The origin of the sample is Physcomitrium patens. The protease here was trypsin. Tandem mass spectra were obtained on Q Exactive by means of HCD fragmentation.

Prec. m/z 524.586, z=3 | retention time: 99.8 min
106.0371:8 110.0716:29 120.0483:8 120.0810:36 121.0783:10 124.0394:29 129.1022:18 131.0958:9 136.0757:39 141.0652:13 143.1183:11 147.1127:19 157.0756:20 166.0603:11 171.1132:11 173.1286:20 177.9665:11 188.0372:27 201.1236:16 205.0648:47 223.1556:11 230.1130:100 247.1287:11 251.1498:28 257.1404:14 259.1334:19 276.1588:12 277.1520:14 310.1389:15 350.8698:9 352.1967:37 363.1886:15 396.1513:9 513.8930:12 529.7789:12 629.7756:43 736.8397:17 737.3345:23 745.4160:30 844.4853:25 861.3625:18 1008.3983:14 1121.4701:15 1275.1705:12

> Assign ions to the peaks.
y1 +K 147.1127, y2 +E 276.1588, y3 +S 363.1886, y7 861.3625, y8 +M[Oxidation] 1008.3983, y10^2+ +HI 629.7756, y12^2+ +TI 736.8397, b2 +VT 201.1236, y1-H2O 129.1022, a2 173.1286, int(TIH) 352.1967, imm. H 110.0716, imm. Y 136.0757, y12^2+ isotope 737.3345

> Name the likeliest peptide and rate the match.
- VTIHIM[Oxidation]N[Deamidated]GYYSEK, 95%